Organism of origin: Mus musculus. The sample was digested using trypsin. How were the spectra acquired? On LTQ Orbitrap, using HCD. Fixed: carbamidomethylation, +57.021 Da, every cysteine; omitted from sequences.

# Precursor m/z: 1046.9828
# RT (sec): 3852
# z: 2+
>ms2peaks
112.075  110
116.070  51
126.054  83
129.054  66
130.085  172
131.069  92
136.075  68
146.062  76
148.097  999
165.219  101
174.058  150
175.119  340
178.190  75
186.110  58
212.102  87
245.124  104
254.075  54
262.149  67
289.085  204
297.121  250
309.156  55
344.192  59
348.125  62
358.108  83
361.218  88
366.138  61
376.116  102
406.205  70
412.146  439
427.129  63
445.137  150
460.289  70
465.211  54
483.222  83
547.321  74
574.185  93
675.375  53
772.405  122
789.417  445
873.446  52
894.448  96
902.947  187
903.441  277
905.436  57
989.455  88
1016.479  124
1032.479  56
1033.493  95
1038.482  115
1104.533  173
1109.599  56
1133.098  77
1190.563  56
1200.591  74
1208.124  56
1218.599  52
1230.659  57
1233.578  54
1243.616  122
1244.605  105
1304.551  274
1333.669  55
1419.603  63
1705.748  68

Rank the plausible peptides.
* [+42.0106]-MDSSEQLRAEDNQSVVSR (99%)

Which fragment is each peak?
y7+ = 789.417, y1+ = 175.119, y16++ M+1 = 903.441, b11+ = 1304.551, b2+ = 289.085, y16++ = 902.947, y10+ = 1104.533, b4-H2O+ = 445.137, b1+ = 174.058, y9-NH3+ = 1016.479, y7-NH3+ = 772.405, y11-NH3+ = 1243.616, p-NH3++ = 1038.482, y2-NH3+ = 245.124, b3+ = 376.116, y9+ = 1033.493, b5-H2O+ = 574.185, b8+ = 989.455, y3+ = 361.218, b3-H2O+ = 358.108, a1+ = 146.062, y5+ = 547.321, y4+ = 460.289, y2+ = 262.149, a3+ = 348.125, y3-NH3+ = 344.192, y6+ = 675.375

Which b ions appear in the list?
b1, b2, b3, b8 and b11.

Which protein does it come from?
Islet cell autoantigen 1-like protein (Ica1l, Q3TY65), residues 1 to 18.